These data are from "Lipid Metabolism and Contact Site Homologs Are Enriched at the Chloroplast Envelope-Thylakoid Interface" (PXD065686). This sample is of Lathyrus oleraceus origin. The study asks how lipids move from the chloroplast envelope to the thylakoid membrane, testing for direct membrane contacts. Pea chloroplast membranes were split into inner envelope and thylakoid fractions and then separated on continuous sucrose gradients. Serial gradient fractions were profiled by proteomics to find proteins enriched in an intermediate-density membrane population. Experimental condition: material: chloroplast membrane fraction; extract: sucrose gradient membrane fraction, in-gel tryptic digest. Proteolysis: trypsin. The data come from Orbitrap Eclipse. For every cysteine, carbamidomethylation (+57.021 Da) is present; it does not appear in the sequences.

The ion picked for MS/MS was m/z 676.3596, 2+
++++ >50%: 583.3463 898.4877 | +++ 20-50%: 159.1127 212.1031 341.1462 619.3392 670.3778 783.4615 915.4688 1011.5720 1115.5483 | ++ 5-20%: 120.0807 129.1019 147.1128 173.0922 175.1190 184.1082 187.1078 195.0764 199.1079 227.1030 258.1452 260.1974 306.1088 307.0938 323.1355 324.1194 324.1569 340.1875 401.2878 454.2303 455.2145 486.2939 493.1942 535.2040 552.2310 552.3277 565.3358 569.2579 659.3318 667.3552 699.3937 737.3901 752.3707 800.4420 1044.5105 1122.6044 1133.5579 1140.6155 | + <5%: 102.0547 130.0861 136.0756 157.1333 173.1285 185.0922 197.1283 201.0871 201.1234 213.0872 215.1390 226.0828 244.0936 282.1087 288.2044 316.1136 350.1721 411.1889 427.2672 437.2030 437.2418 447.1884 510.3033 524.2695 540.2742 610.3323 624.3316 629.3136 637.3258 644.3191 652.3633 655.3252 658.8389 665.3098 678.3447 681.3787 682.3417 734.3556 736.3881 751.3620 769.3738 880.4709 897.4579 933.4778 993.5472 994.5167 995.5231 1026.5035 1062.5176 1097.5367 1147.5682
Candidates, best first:
1. NPELDLSPPELK	firm, 99%
Mods: none
Mass error: +1.1 ppm
Explained intensity: 62%
Bond coverage: 10 of 11
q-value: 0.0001
Protein match: GST C-terminal domain-containing protein (KIW84_061748, A0A9D4W6N9)
Protein's organism: Pisum sativum
Precursor neutral mass: 1350.705 Da
Order not shown by the fragments: P9-E10
Peak assignments: 583.35 = y5+; 898.49 = y8+; 670.38 = y6+; 1011.57 = y9+; 341.15 = b3+; 783.46 = y7+; 212.10 = b2+; 619.34 = y11++; 195.08 = b2-NH3+; 324.12 = b3-NH3+; 227.10 = int PE; 1140.62 = y10+; 486.29 = y4+; 260.20 = y2+; 569.26 = b5+; 147.11 = y1+; 324.16 = int PPE; 565.34 = y5-H2O+; 199.11 = int PE-CO; 455.21 = int PELD; 340.19 = int PEL; 1122.60 = y10-H2O+; 129.10 = y1-H2O+; 184.11 = a2+; 667.36 = prec-H2O++; 552.23 = b5-NH3+; 323.14 = b3-H2O+; 454.23 = b4+; 682.34 = b6+; 610.33 = y11-H2O++; 130.09 = y1-NH3+; 437.20 = b4-NH3+; 769.37 = b7+; 751.36 = b7-H2O+; 201.12 = int LS; 880.47 = y8-H2O+; 437.24 = int PPEL; 185.09 = int SP; 411.19 = int SPPE; 102.05 = imm. E; 652.36 = y6-H2O+; 665.31 = b6-NH3+; 173.13 = int LS-CO